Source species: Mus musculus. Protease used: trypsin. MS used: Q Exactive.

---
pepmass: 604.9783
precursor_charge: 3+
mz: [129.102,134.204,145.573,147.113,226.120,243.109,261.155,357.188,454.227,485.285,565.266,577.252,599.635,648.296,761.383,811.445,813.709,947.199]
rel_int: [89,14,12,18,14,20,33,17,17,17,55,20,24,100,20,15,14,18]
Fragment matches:
147.113,y1 +K
261.155,y2 +N
577.252,y5 +NSD
648.296,y6 +A
761.383,y7 +I
357.188,b3 +KNN
485.285,b4 +K
129.102,y1-H2O
226.120,b2-NH3
243.109,int NQ
Match: KNNKPEVNQIANSDNK (90%)
Mods: none
Elemental formula: C74H125N25O28
Calculated mass: 1811.9126 Da
Mass error: +0.3 ppm
Backbone bonds with an ion: 7 of 15
Source protein: Voltage-dependent L-type calcium channel subunit alpha-1D (Cacna1d, Q99246)
Protein's organism: Mus musculus
Observed mass: 1811.913 Da
Order not fixed by the main ion series: K1-N3, P5-Q9, N12-D14